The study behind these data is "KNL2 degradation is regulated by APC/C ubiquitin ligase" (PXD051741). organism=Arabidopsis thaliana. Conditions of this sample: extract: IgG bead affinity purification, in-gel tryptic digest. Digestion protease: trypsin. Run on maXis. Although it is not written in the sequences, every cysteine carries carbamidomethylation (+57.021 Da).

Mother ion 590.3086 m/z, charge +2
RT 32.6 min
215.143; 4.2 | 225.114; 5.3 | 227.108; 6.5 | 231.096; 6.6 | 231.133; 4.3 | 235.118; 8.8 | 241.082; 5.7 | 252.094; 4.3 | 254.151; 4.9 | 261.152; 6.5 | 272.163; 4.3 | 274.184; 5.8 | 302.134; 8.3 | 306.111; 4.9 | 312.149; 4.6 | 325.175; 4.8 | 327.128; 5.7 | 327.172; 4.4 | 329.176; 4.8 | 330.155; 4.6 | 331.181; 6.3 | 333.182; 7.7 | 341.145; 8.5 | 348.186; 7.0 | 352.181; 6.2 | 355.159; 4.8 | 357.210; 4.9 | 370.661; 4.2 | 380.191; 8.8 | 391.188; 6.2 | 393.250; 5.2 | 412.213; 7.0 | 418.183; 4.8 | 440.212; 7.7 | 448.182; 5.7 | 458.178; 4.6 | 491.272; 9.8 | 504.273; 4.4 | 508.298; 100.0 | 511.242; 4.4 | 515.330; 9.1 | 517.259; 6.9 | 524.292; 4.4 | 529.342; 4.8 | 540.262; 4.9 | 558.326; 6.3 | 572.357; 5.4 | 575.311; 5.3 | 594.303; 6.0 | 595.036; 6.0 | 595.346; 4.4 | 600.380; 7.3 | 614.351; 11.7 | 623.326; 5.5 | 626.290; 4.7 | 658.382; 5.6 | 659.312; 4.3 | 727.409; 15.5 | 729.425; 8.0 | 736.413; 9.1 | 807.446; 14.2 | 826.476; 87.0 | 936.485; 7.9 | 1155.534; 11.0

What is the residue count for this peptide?
It contains 11 residues.

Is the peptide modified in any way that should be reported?
No, there is none to report.

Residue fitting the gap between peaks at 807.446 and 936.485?
The distance between the peaks is 129.039, which fits the residue mass of glutamate (E), 129.043.

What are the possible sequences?
AATEALDPHVR - 99%

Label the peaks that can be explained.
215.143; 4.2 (?) | 225.114; 5.3 (?) | 227.108; 6.5 (?) | 231.096; 6.6 (?) | 231.133; 4.3 (?) | 235.118; 8.8 (?) | 241.082; 5.7 (?) | 252.094; 4.3 (?) | 254.151; 4.9 (?) | 261.152; 6.5 (?) | 272.163; 4.3 (?) | 274.184; 5.8 (y2) | 302.134; 8.3 (internal-ATE) | 306.111; 4.9 (?) | 312.149; 4.6 (?) | 325.175; 4.8 (?) | 327.128; 5.7 (?) | 327.172; 4.4 (?) | 329.176; 4.8 (?) | 330.155; 4.6 (?) | 331.181; 6.3 (?) | 333.182; 7.7 (?) | 341.145; 8.5 (?) | 348.186; 7.0 (?) | 352.181; 6.2 (?) | 355.159; 4.8 (b4-H2O) | 357.210; 4.9 (?) | 370.661; 4.2 (?) | 380.191; 8.8 (?) | 391.188; 6.2 (?) | 393.250; 5.2 (?) | 412.213; 7.0 (?) | 418.183; 4.8 (?) | 440.212; 7.7 (?) | 448.182; 5.7 (?) | 458.178; 4.6 (?) | 491.272; 9.8 (y4-NH3) | 504.273; 4.4 (?) | 508.298; 100.0 (y4) | 511.242; 4.4 (?) | 515.330; 9.1 (?) | 517.259; 6.9 (?) | 524.292; 4.4 (?) | 529.342; 4.8 (?) | 540.262; 4.9 (?) | 558.326; 6.3 (?) | 572.357; 5.4 (?) | 575.311; 5.3 (?) | 594.303; 6.0 (?) | 595.036; 6.0 (?) | 595.346; 4.4 (?) | 600.380; 7.3 (?) | 614.351; 11.7 (?) | 623.326; 5.5 (y5) | 626.290; 4.7 (?) | 658.382; 5.6 (?) | 659.312; 4.3 (?) | 727.409; 15.5 (?) | 729.425; 8.0 (?) | 736.413; 9.1 (y6) | 807.446; 14.2 (y7) | 826.476; 87.0 (?) | 936.485; 7.9 (y8) | 1155.534; 11.0 (?)

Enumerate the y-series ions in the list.
y2, y4, y5, y6, y7 and y8.

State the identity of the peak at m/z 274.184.
It is y2 at m/z 274.184: the last 2 residues (VR), charge 1+.

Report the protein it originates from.
Serrate RNA effector molecule (SE, Q9ZVD0), residues 477 to 487; number of other genes with the same peptide: 1.